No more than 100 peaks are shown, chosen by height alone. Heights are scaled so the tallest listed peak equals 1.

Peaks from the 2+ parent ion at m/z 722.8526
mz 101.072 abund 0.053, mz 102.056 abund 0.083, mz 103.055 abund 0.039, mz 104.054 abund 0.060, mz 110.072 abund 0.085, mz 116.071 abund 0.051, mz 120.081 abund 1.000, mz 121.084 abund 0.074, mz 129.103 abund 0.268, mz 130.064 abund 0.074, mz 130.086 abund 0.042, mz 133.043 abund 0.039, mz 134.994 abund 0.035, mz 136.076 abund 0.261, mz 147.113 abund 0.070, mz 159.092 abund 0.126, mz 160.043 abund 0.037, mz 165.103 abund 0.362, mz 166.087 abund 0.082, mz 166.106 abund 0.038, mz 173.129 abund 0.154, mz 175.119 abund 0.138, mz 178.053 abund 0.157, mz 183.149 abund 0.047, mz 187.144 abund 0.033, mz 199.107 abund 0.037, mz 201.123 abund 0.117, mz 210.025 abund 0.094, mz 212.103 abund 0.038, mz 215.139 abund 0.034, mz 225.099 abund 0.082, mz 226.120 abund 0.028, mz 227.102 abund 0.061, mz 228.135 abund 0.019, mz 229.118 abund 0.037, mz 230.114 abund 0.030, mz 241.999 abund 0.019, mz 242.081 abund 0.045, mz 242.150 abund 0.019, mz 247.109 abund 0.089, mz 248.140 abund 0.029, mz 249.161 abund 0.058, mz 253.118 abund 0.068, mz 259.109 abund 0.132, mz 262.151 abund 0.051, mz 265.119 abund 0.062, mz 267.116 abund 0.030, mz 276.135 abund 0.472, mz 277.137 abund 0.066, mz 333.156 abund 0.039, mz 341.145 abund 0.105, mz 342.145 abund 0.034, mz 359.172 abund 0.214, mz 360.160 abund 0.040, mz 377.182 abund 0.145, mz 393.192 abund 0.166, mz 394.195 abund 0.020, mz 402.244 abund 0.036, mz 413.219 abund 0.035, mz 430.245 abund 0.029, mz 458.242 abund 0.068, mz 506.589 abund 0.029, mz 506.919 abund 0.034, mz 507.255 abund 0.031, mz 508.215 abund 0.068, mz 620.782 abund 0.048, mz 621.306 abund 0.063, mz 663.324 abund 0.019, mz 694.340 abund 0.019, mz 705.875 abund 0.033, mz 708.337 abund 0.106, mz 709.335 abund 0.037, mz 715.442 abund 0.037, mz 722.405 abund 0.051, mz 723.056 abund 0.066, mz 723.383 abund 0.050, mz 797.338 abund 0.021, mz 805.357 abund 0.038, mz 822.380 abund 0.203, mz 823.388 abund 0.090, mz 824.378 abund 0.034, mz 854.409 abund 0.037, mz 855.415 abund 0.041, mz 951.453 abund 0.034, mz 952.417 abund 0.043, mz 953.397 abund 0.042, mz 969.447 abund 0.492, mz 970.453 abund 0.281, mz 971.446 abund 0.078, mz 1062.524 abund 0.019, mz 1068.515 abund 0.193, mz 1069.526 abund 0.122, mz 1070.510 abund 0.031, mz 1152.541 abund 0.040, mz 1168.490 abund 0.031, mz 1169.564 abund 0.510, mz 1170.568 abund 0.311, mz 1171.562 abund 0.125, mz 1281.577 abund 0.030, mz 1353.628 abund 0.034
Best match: FQTVFNSLDMSR (prob. 99%)
Formula: C63H97N17O20S | Precursor error: +6.2 ppm | Matched intensity: 61% | Bond coverage: 10 of 11 | Precursor neutral mass: 1443.691 Da
Assigned peaks: 101.07 [imm. Q], 104.05 [imm. M], 120.08 [imm. F], 121.08 [imm. F iso1], 173.13 [int TV-CO], 175.12 [y1], 201.12 [int TV], 212.10 [int QT-H2O], 229.12 [int LD], 230.11 [int QT], 248.14 [a2], 259.11 [b2-NH3], 262.15 [y2], 276.14 [b2], 277.14 [b2 iso1], 359.17 [b3-H2O], 360.16 [int LDM], 377.18 [b3], 393.19 [y3], 394.20 [y3 iso1], 458.24 [b4-H2O], 508.22 [y4], 621.31 [y5], 708.34 [y6], 709.34 [y6 iso1], 805.36 [y7-NH3], 822.38 [y7], 823.39 [y7 iso1], 952.42 [y8-NH3], 969.45 [y8], 970.45 [y8 iso1], 1068.52 [y9], 1069.53 [y9 iso1], 1152.54 [y10-NH3], 1169.56 [y10], 1170.57 [y10 iso1], 1171.56 [y10 iso2]

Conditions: Species sampled: Homo sapiens. Sample conditions: strain: HUVEC; material: endothelial cell lysate immunoprecipitate; treatment: VEGF; time: 60 min; extract: control IP (mouse IgG); method: nanoLC-MS/MS Q Exactive, label-free DDA. Peptide fragmentation: HCD.